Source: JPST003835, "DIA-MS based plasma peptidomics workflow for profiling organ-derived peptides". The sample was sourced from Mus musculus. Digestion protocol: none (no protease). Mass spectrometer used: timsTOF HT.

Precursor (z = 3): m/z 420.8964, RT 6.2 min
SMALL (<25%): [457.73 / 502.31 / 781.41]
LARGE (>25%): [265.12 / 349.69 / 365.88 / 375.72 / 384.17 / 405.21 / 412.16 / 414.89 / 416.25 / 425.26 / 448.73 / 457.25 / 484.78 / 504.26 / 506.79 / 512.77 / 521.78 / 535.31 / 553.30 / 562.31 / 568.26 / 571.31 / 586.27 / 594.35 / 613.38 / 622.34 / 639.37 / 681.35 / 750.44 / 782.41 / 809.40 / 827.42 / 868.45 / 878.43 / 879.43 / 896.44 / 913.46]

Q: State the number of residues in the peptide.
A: It has 10 residues.

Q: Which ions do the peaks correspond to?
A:
a2: 265.12
b6-H2O²⁺: 405.21
b3-H2O: 412.16
precursor-H2O³⁺: 414.89
y7²⁺: 416.25
b7-H2O²⁺: 448.73
b7²⁺: 457.73
y8²⁺: 484.78
b8-H2O²⁺: 512.77
b8²⁺: 521.78
internal HRLQ: 535.31
b9-H2O²⁺: 562.31
b4-H2O: 568.26
b9²⁺: 571.31
b4: 586.27
b5-H2O: 681.35
b6-H2O: 809.40
b6: 827.42
b7-H2O: 896.44

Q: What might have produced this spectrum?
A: EYHRLQSKVT
Certainty: firm

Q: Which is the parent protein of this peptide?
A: Argininosuccinate synthase (Ass1, P16460), residues 401 to 410.